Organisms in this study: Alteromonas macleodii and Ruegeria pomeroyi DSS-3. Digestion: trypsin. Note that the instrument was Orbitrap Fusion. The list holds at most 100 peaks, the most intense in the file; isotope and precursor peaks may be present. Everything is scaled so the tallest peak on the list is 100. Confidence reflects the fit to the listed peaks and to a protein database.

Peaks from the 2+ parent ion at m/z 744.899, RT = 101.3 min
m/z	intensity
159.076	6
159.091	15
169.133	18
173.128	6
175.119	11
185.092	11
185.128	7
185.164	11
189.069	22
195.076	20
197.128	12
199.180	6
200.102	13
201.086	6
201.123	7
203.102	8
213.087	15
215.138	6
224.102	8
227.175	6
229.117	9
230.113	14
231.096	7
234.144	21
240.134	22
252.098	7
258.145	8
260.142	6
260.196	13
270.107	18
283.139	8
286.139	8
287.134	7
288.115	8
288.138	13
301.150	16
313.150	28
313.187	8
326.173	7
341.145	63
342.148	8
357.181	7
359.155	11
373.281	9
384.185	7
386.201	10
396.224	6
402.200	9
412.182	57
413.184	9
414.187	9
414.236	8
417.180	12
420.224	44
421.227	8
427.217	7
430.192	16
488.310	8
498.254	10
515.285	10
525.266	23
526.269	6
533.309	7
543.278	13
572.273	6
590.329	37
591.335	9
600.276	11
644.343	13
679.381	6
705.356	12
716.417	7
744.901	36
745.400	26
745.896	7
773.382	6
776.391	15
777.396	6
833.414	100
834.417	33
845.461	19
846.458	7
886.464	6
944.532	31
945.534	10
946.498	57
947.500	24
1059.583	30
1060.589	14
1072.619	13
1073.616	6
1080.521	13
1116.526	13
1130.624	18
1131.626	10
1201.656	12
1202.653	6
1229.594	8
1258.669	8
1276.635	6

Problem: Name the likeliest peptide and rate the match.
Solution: {"MGVEKVELDDLLK": "high, 99%"}

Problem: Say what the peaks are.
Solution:
189.069,b2+
260.142,a3+
260.196,y2+
288.138,b3+
373.281,y3+
417.180,b4+
488.310,y4+
644.343,b6+
679.381,y12++
716.417,y6+
744.901,precursor++
745.400,precursor++ 13C
745.896,precursor++ 13C2
773.382,b7+
845.461,y7+
846.458,y7+ 13C
886.464,b8+
944.532,y8+
945.534,y8+ 13C
1072.619,y9+
1073.616,y9+ 13C
1116.526,b10+
1201.656,y10+
1202.653,y10+ 13C
1229.594,b11+

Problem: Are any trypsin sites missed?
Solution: 1, after K5.

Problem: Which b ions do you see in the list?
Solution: b2, b3, b4, b6, b7, b8, b10 and b11.

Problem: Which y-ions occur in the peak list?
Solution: y2, y3, y4, y6, y7, y8, y9, y10 and y12.